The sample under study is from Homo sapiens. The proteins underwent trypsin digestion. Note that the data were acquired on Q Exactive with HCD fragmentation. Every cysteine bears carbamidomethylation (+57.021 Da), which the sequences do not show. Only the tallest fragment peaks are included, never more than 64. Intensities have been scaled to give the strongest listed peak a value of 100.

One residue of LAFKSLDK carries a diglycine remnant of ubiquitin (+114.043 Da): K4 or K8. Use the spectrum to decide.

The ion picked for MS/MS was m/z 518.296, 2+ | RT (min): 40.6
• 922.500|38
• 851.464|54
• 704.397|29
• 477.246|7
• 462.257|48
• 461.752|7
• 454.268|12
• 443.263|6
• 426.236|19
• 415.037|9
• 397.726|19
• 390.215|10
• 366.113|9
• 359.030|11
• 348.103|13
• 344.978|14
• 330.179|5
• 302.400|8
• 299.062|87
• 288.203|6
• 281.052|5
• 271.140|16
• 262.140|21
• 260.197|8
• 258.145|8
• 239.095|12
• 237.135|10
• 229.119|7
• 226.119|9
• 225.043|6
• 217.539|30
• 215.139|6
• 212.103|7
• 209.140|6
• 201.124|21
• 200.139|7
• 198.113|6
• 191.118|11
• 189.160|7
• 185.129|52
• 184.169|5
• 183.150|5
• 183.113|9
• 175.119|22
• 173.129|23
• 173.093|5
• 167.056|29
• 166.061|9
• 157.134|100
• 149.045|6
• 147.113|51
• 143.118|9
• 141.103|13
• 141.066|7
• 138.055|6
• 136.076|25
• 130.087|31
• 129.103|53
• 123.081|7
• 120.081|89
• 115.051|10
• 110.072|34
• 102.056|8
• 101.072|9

The modification is located at K4, i.e. LAFK(+114.04)SLDK. The evidence from y1 at 147.113, y2 at 262.140 and y4 at 462.257 fits K4 and not K8.

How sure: near certain, 99%
Fragment ions: 147.11 -> y1 | 262.14 -> y2 | 462.26 -> y4 | 704.40 -> y5 | 851.46 -> y6 | 426.24 -> y6²⁺ | 922.50 -> y7 | 461.75 -> y7²⁺ | 185.13 -> b2 | 129.10 -> y1-H2O | 130.09 -> y1-NH3 | 157.13 -> a2 | 173.13 -> SL-CO internal | 183.11 -> SL-H2O internal | 201.12 -> SL internal | 229.12 -> LD internal | 330.18 -> K(+114.04)S internal | 390.22 -> FK(+114.04) internal | 443.26 -> K(+114.04)SL internal | 477.25 -> FK(+114.04)S internal | 120.08 -> imm F